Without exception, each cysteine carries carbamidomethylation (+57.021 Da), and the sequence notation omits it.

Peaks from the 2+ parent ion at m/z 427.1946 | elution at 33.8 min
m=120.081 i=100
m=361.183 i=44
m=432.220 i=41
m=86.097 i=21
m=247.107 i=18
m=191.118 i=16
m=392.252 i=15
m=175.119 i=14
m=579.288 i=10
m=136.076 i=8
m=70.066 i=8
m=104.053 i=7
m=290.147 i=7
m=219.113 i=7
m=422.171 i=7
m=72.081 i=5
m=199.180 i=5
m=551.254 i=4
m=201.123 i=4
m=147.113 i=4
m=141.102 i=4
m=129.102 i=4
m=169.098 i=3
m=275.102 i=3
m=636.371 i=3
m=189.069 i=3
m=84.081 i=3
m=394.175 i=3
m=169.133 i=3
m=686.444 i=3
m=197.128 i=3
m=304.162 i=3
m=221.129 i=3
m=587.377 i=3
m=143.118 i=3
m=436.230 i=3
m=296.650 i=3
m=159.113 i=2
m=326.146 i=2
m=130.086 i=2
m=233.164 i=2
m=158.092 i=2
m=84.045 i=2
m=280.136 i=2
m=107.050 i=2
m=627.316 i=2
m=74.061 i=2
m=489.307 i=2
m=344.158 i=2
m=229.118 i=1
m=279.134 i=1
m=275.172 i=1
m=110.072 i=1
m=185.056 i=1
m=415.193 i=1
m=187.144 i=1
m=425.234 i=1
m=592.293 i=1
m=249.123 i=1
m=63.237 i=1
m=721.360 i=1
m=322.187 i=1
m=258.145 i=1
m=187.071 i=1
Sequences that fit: {"[-17.0265]-QYFAGER": "confident"}
Elemental formula: C39H52N10O12; Monoisotopic mass: 852.3766 Da; Precursor error: -2.3 ppm; Intensity explained: 66%; Backbone bonds with an ion: 5 of 6; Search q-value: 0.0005; Taxon: Psylliodes chrysocephalus; Observed mass: 852.375 Da; Residues whose order the peaks leave open: Q1-Y2
Fragment matches:
ion	m/z
F immonium	120.081
y3	361.183
y4	432.220
a2	247.107
int FA-28	191.118
y1	175.119
y5	579.288
Y immonium	136.076
y5^2+	290.147
int FA	219.113
b3	422.171
b2	275.102
a3	394.175
y2	304.162
y1-17	158.092
a1	84.045
y3-17	344.158
y4-17	415.193
int GE	187.071

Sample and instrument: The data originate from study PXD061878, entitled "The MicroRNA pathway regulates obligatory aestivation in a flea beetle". In terms of species, the sample is from Psylliodes chrysocephalus. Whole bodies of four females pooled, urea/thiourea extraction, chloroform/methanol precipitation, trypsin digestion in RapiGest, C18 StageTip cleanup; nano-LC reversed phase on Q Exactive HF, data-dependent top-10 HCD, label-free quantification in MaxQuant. Experimental condition: material: whole body, adult females (pool of 4). Enzyme: trypsin. Peptide fragmentation: HCD.